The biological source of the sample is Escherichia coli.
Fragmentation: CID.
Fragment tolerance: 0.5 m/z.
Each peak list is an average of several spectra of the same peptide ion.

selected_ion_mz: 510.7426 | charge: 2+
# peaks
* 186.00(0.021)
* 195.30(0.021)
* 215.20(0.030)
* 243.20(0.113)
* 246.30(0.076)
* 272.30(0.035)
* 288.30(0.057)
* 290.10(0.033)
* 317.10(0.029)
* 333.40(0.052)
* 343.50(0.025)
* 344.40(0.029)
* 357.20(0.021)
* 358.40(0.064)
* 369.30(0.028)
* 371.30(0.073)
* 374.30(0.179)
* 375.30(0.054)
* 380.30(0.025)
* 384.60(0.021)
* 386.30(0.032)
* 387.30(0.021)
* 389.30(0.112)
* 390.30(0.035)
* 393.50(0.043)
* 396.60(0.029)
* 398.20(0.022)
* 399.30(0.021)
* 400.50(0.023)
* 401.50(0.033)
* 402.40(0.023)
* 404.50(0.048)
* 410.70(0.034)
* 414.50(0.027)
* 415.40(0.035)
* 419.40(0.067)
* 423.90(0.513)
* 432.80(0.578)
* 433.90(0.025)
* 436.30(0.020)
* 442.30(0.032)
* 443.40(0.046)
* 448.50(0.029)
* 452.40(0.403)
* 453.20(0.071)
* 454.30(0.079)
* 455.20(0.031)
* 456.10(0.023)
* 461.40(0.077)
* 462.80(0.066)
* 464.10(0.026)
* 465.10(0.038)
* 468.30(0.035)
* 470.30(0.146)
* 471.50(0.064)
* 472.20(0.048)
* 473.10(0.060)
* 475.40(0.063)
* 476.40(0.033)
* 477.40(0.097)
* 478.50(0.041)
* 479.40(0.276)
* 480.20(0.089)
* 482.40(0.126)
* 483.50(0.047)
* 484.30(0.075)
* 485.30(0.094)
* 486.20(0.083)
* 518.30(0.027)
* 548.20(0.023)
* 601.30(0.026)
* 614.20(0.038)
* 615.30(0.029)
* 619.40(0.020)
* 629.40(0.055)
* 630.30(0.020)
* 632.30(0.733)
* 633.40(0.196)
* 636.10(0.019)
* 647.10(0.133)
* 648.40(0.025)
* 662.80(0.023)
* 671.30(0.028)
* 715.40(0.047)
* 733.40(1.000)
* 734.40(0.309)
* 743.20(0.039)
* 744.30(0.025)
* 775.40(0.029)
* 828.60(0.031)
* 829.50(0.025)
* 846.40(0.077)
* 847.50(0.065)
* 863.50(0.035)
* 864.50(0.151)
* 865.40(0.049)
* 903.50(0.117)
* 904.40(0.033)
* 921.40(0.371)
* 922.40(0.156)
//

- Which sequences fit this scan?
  {"VGMTEEQAR": "very strong, 99%"}

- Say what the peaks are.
  243.20	y4-H2O++
357.20	y3-NH3
371.30	b4-H2O
374.30	y3
375.30	y3 isotope
389.30	b4
390.30	b4 isotope
423.90	y7-H2O++
432.80	y7++
452.40	y8-H2O++
485.30	y4-H2O
518.30	b5
632.30	y5
633.40	y5 isotope
715.40	y6-H2O
733.40	y6
734.40	y6 isotope
775.40	b7
864.50	y7
865.40	y7 isotope
903.50	y8-H2O
921.40	y8
922.40	y8 isotope